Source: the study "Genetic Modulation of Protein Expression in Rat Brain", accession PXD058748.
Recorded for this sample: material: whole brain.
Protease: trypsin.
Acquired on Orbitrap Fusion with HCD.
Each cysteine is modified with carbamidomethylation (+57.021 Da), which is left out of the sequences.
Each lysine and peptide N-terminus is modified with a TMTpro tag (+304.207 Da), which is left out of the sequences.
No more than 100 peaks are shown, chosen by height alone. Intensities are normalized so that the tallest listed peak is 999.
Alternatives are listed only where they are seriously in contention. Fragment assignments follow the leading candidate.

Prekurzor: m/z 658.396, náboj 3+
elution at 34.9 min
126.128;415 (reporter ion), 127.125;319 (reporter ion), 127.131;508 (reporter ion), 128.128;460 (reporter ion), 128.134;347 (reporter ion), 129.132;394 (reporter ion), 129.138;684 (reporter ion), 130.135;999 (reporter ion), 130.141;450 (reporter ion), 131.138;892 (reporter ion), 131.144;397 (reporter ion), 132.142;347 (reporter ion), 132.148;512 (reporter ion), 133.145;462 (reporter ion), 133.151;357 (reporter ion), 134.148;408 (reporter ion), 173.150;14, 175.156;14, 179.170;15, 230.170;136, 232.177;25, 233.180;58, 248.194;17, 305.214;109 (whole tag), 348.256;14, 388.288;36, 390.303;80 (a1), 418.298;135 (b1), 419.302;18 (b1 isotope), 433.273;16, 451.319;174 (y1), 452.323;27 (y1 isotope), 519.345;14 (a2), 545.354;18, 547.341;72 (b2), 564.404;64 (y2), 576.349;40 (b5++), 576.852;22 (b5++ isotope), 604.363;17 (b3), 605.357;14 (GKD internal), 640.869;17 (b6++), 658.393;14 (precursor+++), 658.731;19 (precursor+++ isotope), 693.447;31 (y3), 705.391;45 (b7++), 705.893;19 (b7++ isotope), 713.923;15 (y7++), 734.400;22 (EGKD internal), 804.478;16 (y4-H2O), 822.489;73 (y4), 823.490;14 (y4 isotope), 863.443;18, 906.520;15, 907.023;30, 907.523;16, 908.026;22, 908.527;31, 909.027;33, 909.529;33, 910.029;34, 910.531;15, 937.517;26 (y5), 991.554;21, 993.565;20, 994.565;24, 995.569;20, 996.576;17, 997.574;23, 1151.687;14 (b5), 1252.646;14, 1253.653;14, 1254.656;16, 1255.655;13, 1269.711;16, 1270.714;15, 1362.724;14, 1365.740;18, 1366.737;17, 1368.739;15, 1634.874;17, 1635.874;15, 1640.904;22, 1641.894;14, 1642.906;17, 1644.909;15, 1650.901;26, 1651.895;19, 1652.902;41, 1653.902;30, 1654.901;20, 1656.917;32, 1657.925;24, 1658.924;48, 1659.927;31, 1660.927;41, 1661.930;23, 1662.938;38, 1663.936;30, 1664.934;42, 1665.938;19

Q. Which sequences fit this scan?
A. IEGKDEEIK
ID confidence: 99%

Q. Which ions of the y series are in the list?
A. y1, y2, y3, y4, y5 and y7.

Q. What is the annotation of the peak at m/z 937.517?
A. The signal at m/z 937.517 is annotated y5: the last 5 residues (DEEIK), charge 1+.

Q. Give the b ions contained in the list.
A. b1, b2, b3, b5, b6 and b7.